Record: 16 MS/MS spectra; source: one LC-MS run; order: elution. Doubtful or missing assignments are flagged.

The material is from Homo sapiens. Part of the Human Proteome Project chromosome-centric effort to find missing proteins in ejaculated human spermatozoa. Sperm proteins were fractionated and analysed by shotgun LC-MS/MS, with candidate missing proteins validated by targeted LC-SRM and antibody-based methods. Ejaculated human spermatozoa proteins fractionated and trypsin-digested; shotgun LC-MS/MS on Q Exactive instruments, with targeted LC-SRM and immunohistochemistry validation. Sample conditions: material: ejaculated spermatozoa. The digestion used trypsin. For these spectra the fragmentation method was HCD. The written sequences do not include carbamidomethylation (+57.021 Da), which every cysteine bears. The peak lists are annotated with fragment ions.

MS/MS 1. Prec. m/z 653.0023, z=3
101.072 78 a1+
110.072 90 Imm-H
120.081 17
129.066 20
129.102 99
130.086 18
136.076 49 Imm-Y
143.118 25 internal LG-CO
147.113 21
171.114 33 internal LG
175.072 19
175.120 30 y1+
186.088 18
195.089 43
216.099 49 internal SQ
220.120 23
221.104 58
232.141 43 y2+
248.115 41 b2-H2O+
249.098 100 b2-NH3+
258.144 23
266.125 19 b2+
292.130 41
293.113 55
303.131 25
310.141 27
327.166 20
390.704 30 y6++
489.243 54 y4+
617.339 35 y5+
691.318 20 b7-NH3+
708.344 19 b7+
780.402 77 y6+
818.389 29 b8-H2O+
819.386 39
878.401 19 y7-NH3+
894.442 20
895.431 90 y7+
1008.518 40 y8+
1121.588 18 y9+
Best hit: QHLGGSQQLLN[Deamidated]YKQEGR
Confidence: 99%
Bond coverage: 10 of 16
Neutral mass: 1955.985 Da

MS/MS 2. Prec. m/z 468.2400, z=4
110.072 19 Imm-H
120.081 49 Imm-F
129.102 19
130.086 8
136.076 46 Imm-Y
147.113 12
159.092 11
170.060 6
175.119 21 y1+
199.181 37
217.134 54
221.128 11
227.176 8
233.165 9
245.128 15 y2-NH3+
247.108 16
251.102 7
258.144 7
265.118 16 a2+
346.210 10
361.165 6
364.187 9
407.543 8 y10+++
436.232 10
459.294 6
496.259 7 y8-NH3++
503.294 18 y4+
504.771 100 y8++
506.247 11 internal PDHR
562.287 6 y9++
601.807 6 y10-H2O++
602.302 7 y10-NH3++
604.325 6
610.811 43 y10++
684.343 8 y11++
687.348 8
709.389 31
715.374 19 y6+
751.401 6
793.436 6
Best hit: EYIPFPDHRPDQISR
Confidence: 90%
Bond coverage: 7 of 14
Neutral mass: 1868.931 Da

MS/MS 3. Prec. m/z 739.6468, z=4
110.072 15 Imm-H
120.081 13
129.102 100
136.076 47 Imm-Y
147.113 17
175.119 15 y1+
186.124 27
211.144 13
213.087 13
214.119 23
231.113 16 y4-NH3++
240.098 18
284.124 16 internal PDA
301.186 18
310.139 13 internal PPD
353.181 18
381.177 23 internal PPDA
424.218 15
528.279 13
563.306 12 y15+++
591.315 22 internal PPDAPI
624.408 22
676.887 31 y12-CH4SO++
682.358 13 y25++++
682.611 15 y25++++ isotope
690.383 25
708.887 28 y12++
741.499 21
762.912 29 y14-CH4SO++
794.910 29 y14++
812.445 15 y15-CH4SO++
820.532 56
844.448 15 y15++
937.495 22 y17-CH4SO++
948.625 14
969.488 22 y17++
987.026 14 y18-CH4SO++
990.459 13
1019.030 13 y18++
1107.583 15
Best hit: TKPPDAPIVVSYVGDHQALVHRPGM[Oxidation]VR
Confidence: 60%
Alternatives: anything else [40%]
Neutral mass: 2954.558 Da

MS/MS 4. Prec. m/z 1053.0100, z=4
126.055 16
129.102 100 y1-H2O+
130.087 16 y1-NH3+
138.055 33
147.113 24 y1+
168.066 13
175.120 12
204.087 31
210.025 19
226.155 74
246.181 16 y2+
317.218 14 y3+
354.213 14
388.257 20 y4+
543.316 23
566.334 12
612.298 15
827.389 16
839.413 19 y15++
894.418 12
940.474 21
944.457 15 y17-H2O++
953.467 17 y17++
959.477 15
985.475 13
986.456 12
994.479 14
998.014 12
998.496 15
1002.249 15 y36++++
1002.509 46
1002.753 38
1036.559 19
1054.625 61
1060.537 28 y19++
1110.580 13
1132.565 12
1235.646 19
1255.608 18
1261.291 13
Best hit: SDPKQEESQISGKEEETSVTILDSSEEDKEKEEVAAVK with an M+1 precursor
Confidence: 60%
Alternatives: anything else [40%]
Neutral mass: 4208.011 Da (M+1 peak)

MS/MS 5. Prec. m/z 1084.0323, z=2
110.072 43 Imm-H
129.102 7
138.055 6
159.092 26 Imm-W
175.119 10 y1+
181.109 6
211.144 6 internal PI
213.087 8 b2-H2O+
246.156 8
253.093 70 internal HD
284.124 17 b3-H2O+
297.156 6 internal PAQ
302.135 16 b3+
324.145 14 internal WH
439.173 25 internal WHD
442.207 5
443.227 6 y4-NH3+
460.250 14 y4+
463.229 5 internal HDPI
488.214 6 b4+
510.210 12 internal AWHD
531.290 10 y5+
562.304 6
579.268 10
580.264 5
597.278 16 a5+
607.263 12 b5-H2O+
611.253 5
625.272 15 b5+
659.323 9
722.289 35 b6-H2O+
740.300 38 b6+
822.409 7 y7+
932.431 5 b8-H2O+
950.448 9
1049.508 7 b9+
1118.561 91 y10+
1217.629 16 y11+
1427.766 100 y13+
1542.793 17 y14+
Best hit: ETAWHDPIVPAQYQAPSTR
Confidence: 99%
Bond coverage: 10 of 18
Neutral mass: 2166.050 Da

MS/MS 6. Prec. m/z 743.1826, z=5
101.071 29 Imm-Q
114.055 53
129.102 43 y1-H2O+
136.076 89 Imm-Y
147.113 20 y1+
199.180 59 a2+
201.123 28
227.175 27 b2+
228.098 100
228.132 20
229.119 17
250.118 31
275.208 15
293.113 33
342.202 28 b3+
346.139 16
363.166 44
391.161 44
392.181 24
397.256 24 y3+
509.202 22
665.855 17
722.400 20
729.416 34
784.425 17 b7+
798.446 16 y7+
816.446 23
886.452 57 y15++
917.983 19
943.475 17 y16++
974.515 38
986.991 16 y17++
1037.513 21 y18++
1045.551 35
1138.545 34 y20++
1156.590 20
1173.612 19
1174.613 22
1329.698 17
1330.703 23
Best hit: ILDINSQVQQALLSDTSNPAYREDIEASKDHLK
Confidence: 90%
Bond coverage: 11 of 32
Neutral mass: 3710.877 Da

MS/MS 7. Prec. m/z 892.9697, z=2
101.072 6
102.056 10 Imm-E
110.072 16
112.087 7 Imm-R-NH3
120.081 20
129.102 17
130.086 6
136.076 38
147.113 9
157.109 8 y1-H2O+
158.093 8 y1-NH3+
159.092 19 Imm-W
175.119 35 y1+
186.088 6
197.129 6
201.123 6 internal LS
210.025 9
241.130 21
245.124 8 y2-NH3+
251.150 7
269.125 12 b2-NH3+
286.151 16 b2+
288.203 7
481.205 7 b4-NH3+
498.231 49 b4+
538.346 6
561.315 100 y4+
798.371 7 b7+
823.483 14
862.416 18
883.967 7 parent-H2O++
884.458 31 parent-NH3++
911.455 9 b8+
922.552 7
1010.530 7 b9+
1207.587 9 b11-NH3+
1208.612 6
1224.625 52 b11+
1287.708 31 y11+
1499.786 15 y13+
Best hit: REPDSNVIVVDWLSR
Confidence: 99%
Bond coverage: 7 of 14
Neutral mass: 1783.925 Da

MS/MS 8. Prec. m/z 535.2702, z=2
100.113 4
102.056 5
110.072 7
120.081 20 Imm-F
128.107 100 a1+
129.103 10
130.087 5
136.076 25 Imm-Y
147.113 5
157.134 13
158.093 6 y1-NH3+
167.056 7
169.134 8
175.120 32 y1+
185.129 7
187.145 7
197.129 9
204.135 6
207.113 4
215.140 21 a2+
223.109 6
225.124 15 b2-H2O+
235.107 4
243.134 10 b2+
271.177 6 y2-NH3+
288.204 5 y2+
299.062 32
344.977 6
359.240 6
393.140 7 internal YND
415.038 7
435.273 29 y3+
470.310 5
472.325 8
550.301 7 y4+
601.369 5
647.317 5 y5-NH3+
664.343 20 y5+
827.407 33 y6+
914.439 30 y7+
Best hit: [Acetyl]-ISYNDFLR
Confidence: 99%
Bond coverage: 7 of 7
Neutral mass: 1068.526 Da

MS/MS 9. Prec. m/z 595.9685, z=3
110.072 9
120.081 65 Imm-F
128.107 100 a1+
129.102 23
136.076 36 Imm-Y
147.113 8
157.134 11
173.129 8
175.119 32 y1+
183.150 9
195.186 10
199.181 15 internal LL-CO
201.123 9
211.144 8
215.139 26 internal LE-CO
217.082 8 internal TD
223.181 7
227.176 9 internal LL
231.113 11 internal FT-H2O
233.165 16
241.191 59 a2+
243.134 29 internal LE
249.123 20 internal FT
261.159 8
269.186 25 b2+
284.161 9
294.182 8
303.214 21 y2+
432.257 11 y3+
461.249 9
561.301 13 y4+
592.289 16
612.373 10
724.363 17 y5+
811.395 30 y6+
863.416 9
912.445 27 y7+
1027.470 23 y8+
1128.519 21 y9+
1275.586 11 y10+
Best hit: [Acetyl]-LLLEFTDTSYEEKR
Confidence: 99%
Bond coverage: 11 of 13
Neutral mass: 1784.884 Da

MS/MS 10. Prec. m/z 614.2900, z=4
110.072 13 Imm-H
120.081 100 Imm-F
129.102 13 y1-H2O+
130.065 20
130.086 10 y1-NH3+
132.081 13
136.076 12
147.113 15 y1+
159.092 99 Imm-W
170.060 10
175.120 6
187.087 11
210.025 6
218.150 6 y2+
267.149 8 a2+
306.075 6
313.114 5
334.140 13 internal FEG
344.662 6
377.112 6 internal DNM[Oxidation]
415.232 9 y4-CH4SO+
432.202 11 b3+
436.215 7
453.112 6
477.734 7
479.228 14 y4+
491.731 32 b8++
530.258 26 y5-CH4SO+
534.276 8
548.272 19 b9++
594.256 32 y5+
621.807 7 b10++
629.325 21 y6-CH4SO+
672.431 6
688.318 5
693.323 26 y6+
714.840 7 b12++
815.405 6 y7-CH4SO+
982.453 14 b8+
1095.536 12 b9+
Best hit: FFHLDHGQLFEGFWVDNM[Oxidation]AK
Confidence: 99%
Bond coverage: 10 of 19
Neutral mass: 2453.131 Da

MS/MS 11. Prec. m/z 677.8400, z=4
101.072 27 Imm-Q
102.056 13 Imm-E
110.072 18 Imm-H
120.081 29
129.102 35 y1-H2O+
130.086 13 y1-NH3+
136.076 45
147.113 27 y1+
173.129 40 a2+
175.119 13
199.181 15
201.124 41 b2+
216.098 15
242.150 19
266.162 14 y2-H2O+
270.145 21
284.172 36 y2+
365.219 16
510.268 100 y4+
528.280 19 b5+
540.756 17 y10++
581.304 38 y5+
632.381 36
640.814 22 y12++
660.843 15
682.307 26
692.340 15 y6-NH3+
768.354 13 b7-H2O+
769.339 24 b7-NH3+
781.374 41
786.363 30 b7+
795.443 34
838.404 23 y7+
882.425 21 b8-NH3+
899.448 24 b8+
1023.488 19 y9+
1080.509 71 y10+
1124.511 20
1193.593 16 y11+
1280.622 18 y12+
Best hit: LSNNVEELLQ[Deamidated]SSLSLGGQEQAPEHK
Confidence: 85%
Alternatives: LSNNVEELLQSSLSLGGQEQAPEHK with an M+1 precursor [15%]
Deamidation and a 13C precursor both add about 1 Da.
Bond coverage: 13 of 24
Neutral mass: 2707.331 Da
Likely interfering peptide: KPDEPDVLDDLYGPIAFK/3 at m/z 678.02, with y3+ 365.219, y6+ 632.381, b6+ 682.307, b7+ 781.374, y7+ 795.443, b10+ 1124.511

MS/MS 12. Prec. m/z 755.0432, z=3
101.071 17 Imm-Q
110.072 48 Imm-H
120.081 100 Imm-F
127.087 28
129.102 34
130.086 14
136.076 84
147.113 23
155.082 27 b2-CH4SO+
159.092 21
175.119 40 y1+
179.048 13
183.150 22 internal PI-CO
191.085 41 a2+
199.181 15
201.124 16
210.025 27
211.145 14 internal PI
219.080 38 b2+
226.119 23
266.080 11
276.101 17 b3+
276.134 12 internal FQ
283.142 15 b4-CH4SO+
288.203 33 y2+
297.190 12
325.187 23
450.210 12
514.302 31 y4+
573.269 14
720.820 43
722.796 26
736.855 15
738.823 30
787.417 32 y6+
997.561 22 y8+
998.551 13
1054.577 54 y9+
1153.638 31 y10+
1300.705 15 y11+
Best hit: M[Oxidation]AGAFQFGHFVGPICLPELR
Confidence: 99%
Bond coverage: 10 of 19
Neutral mass: 2262.108 Da

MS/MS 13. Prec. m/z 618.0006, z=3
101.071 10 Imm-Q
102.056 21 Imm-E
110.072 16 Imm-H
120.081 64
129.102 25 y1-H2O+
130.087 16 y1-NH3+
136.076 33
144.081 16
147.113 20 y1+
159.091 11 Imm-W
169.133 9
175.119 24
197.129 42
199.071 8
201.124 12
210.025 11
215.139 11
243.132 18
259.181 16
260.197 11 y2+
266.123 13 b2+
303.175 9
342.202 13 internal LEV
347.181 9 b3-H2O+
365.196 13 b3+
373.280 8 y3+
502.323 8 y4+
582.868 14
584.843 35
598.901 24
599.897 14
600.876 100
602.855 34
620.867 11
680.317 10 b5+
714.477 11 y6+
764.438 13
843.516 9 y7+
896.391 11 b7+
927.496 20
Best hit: HQVWESELEVLEILK
Confidence: 99%
Bond coverage: 10 of 14
Neutral mass: 1850.980 Da

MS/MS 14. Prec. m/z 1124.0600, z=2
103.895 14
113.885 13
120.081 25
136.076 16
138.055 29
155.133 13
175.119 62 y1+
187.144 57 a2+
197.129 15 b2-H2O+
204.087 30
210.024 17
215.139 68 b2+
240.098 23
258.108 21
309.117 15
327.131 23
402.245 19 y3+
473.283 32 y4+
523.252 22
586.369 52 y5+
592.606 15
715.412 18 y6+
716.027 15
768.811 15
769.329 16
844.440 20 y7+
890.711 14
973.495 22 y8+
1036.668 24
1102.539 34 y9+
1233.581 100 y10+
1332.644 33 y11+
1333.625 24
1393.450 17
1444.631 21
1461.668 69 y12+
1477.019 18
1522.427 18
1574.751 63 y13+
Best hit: TIEQ[Deamidated]SLLEVMEEEELANLR
Confidence: 65%
Alternatives: TIEQSLLEVMEEEELANLR with an M+1 precursor [35%]
Deamidation and a 13C precursor both add about 1 Da.
Neutral mass: 2246.105 Da

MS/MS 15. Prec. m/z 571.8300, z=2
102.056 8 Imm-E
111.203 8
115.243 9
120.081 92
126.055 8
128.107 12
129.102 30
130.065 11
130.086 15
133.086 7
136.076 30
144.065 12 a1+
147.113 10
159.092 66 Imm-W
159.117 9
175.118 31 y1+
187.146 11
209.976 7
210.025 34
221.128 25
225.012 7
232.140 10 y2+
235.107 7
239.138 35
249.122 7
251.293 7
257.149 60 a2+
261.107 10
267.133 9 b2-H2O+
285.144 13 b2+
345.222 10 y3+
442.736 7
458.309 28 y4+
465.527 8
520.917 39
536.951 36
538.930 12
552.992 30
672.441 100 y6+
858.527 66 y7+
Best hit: [Acetyl]-ELWTILLGR
Confidence: 99%
Bond coverage: 6 of 8
Neutral mass: 1141.645 Da

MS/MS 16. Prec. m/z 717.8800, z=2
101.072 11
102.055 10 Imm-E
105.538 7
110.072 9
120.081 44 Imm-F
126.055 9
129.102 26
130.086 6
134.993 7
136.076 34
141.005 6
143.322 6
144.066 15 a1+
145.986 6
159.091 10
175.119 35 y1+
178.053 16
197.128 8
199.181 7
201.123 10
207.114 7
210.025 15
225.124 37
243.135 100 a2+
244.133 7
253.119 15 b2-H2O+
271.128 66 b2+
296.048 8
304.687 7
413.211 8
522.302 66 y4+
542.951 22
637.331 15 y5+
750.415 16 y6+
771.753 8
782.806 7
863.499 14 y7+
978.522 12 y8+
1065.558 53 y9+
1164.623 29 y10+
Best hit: [Acetyl]-EVVSDLIDSFLR
Confidence: 99%
Bond coverage: 8 of 11
Neutral mass: 1433.745 Da